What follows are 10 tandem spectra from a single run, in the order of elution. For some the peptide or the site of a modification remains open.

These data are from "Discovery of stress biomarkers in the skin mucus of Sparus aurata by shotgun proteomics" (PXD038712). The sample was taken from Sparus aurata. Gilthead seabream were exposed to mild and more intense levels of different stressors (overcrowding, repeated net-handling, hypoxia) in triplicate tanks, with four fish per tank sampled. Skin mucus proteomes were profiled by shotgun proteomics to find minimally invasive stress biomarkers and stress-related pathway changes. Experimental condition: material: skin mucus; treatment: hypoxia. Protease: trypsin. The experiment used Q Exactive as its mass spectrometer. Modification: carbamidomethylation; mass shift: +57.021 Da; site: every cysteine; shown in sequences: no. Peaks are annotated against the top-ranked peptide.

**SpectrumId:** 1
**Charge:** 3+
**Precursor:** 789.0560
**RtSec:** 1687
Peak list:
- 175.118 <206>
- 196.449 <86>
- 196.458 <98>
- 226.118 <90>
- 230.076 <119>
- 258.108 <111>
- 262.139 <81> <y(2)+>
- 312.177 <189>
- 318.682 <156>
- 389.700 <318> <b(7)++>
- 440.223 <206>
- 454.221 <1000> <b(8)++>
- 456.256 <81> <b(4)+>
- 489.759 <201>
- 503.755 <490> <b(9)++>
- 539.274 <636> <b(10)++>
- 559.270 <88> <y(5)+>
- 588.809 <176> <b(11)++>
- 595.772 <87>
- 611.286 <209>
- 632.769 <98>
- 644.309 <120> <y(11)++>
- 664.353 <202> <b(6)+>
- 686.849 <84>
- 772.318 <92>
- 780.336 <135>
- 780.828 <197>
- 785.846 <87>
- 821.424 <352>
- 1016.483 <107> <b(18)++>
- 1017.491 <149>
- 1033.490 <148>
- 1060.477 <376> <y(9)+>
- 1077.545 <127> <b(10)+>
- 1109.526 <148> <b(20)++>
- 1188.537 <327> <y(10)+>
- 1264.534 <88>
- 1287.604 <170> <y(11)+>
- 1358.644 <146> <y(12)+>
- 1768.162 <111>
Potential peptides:
#1 AIRDAHNEVAVQGQCRPEADK as its M+1 isotope, 0.99
Calculated monoisotopic mass: 2363.1400 Da; Backbone bonds with an ion: 12 of 20

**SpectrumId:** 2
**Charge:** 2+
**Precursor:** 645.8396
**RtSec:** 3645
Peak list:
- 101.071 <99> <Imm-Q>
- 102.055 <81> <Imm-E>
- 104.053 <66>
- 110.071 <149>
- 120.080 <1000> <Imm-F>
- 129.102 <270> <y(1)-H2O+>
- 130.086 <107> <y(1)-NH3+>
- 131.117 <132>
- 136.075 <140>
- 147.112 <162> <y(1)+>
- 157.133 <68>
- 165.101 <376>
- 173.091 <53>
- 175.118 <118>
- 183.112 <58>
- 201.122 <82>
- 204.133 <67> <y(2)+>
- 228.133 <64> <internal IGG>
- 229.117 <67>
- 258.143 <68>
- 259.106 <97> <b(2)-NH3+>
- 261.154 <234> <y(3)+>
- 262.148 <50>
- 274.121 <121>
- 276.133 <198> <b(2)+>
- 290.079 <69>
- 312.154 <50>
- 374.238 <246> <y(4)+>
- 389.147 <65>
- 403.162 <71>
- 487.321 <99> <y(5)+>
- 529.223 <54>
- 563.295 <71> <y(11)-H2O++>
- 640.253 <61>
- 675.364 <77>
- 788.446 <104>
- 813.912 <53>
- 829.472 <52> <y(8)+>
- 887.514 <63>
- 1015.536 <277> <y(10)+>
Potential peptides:
#1 FQGEENVIIGGK, 0.99
Calculated monoisotopic mass: 1289.6616 Da; Backbone bonds with an ion: 7 of 11

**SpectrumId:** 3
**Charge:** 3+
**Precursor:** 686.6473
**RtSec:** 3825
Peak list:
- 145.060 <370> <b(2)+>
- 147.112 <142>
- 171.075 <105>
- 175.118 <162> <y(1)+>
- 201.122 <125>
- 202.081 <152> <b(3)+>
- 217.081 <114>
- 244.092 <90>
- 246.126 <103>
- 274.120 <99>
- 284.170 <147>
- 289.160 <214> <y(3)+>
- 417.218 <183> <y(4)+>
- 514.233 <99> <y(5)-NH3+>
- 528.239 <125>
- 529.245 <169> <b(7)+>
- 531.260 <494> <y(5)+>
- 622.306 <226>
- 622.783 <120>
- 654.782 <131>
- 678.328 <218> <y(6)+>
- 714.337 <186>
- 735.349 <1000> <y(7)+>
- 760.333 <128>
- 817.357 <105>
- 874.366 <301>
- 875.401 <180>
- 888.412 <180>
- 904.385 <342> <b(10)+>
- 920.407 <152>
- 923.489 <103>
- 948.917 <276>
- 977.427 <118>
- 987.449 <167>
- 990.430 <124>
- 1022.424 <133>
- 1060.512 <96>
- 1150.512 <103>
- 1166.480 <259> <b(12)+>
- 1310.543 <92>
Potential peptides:
#1 SGGGGGRPYDFDRGFNQGGR as its M+1 isotope, 0.99
Calculated monoisotopic mass: 2055.9259 Da; Backbone bonds with an ion: 11 of 19

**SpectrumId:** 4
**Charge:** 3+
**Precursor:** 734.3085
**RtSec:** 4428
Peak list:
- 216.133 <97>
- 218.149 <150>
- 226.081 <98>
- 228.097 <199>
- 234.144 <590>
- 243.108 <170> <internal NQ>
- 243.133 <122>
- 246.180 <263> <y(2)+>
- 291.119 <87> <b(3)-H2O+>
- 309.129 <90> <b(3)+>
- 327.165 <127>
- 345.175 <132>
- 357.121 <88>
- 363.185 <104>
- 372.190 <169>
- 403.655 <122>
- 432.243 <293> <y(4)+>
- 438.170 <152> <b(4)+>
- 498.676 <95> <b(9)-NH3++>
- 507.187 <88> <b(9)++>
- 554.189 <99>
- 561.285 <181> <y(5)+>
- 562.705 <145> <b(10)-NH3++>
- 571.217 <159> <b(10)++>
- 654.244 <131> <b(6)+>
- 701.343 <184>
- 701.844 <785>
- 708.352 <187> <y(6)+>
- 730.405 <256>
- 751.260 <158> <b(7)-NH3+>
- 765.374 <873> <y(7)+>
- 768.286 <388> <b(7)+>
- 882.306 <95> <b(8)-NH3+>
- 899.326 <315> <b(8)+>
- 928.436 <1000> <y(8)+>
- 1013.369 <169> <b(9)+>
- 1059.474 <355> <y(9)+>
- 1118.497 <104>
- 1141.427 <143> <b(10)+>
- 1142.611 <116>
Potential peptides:
#1 GNHETDNMNQMYGFEGEVK as its M+1 isotope, 0.99
Calculated monoisotopic mass: 2198.8997 Da; Backbone bonds with an ion: 13 of 18

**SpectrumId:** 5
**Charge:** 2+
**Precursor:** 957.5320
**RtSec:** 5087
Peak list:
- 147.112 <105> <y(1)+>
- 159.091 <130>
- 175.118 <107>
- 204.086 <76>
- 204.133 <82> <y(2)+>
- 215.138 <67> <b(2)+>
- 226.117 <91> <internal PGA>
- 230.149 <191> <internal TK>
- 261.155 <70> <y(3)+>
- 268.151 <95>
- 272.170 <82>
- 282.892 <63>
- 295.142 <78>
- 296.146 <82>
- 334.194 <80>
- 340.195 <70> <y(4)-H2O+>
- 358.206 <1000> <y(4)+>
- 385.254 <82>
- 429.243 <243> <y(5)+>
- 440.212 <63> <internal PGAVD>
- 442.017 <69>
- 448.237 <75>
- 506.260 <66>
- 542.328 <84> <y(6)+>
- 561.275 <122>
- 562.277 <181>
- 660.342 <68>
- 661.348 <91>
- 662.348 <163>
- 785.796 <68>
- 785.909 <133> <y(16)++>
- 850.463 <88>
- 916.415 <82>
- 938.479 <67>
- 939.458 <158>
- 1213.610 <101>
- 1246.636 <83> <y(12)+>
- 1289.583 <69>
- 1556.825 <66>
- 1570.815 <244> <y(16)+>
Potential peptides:
#1 ITKPGAVDFSNQLLAPGGK as its M+1 isotope, 0.99
Calculated monoisotopic mass: 1912.0418 Da; Backbone bonds with an ion: 9 of 18

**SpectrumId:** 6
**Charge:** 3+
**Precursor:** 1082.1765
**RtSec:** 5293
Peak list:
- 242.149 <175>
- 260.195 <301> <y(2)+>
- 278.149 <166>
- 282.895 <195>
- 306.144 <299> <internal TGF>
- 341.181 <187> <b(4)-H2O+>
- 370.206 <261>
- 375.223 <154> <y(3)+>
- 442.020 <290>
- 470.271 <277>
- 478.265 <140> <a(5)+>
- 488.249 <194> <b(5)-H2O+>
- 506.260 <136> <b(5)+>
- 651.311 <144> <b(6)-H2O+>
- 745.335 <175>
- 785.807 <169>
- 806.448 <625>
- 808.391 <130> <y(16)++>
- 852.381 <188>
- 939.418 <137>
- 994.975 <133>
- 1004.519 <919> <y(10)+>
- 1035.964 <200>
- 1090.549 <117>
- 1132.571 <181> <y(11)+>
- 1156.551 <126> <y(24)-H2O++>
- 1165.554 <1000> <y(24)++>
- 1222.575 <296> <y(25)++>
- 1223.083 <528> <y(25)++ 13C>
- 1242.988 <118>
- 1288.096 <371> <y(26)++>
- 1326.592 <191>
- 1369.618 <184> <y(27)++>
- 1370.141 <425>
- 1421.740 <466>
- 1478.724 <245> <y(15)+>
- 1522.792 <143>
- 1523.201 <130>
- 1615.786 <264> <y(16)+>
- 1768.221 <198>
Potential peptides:
#1 TVTGFYMNPSASGDSIHSTSAQPTASSSVDIK as its M+1 isotope, 0.90
Calculated monoisotopic mass: 3242.5038 Da; Backbone bonds with an ion: 10 of 31

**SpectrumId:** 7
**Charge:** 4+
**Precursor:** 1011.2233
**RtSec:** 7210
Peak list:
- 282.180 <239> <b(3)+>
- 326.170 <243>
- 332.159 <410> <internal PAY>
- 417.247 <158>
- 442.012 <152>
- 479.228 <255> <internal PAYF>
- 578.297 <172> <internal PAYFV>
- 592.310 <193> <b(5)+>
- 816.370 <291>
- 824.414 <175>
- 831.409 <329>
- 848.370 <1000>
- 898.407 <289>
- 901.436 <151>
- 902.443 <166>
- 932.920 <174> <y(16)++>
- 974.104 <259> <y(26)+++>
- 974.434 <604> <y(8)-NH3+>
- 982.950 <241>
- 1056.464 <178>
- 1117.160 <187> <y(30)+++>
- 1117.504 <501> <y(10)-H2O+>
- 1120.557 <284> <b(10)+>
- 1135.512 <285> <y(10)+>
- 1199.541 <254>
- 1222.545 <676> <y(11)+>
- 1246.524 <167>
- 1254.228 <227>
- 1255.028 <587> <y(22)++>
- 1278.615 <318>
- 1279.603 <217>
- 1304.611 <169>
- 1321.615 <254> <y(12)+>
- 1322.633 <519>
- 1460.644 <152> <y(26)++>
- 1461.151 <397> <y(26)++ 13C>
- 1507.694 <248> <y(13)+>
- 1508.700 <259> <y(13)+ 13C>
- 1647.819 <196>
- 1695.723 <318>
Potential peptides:
#1 IPAYFVTVNDPSVKPGEDMDGHYWVSGSTEEEAREK as its M+2 isotope, 0.90
Calculated monoisotopic mass: 4038.8582 Da; Backbone bonds with an ion: 10 of 35

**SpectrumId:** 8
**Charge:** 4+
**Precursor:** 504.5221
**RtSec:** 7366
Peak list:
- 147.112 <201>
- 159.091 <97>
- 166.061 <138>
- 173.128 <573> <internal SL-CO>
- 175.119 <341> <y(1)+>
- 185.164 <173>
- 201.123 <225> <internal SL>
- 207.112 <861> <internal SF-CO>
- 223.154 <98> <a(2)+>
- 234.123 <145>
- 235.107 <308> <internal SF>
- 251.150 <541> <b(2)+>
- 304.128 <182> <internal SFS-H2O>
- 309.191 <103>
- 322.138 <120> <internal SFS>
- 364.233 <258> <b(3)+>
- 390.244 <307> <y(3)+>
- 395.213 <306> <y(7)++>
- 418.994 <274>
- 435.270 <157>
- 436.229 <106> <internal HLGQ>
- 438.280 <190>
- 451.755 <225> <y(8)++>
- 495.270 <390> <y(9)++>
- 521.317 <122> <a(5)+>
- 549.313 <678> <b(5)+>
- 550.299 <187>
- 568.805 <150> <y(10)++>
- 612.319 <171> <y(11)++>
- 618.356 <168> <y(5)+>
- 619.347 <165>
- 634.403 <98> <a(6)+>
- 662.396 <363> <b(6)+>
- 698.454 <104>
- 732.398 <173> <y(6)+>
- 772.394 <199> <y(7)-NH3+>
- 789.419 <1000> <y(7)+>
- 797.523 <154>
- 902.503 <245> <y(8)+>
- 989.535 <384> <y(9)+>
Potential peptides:
#1 IHLGQLESFSLGNLDSKR as its M+1 isotope, 0.99
Calculated monoisotopic mass: 2013.0643 Da; Backbone bonds with an ion: 13 of 17

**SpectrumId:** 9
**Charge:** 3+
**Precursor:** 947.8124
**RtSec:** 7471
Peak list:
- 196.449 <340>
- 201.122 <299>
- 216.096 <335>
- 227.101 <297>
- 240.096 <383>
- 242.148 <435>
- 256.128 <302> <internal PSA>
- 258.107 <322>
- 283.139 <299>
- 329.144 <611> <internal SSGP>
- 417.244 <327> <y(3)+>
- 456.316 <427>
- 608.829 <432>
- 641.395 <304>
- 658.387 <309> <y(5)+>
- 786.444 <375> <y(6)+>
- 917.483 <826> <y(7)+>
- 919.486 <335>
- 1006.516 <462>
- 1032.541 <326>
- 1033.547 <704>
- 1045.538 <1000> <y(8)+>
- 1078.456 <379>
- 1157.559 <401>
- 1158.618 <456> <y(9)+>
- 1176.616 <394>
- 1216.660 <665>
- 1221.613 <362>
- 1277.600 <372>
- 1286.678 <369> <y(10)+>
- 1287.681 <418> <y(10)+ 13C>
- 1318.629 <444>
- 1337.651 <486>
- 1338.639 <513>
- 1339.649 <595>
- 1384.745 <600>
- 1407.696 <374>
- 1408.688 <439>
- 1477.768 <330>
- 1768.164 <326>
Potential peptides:
#1 AAGGQIN(deam)SSGPSASQLQQLQMQLQLER, 0.35
#2 AAGGQINSSGPSASQLQQLQMQLQLER as its M+1 isotope, 0.25
#3 AAGGQINSSGPSASQ(deam)LQQLQMQLQLER, 0.10
#4 AAGGQ(deam)INSSGPSASQLQQLQMQLQLER, 0.05
Either deamidation, or the instrument picked a heavier isotope.

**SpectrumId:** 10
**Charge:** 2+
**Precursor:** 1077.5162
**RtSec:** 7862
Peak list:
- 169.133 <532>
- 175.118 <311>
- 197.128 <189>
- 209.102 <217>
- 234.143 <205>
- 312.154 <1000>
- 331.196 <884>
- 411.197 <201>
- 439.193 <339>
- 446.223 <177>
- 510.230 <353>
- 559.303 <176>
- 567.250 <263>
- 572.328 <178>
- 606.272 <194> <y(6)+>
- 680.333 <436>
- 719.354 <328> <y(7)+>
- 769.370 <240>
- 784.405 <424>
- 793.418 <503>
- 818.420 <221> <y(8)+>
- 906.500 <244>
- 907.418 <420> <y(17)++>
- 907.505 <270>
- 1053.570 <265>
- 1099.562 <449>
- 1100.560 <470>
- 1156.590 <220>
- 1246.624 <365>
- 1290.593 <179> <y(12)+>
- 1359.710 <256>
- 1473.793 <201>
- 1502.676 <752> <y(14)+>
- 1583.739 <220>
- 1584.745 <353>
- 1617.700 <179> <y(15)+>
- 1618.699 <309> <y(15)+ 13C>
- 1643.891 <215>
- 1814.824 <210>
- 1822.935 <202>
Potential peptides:
#1 EPLPVDPDDDIEVLTEDGGK as its M+1 isotope, 0.90
Calculated monoisotopic mass: 2152.0059 Da; Backbone bonds with an ion: 7 of 19